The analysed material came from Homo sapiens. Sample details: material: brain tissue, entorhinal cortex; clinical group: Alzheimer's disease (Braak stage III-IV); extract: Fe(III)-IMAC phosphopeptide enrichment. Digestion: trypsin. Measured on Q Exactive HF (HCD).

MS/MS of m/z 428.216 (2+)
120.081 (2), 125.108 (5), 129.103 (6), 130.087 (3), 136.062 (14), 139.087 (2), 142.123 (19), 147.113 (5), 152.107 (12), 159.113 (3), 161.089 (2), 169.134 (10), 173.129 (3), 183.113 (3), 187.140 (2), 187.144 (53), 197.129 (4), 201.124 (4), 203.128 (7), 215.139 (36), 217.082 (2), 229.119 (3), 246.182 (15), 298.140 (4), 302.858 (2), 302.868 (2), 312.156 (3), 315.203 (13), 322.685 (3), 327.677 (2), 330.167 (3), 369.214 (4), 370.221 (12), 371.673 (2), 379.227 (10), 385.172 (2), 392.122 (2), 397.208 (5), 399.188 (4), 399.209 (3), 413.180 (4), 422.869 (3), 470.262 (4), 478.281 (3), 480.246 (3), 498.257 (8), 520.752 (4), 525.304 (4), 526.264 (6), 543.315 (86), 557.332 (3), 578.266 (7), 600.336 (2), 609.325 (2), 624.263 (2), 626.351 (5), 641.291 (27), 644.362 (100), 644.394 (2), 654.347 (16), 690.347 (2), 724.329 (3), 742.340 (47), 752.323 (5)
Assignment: LTDLS[+79.9663]VK
ID confidence: 99%
Calculated mass: 854.4151 Da
Backbone bonds with an ion: 6 of 6
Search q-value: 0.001
From protein: Tyrosine-protein kinase Fyn (FYN, P06241)
Position in protein: 253-259
Peak annotations: y1-H2O = 129.103, y1-NH3 = 130.087, y1 = 147.113, a2 = 187.144, b2-H2O = 197.129, internal-DL-CO = 201.124, b2 = 215.139, internal-TD = 217.082, internal-DL = 229.119, y2 = 246.182, b3-H2O = 312.156, y3-H3PO4 = 315.203, y6-H3PO4++ = 322.685, b3 = 330.167, y6++ = 371.673, prec-H3PO4++ = 379.227, y3 = 413.180, y4 = 526.264, y5-H3PO4 = 543.315, y5-NH3 = 624.263, y5 = 641.291, y6-H3PO4 = 644.362, y6-H2O = 724.329, y6 = 742.340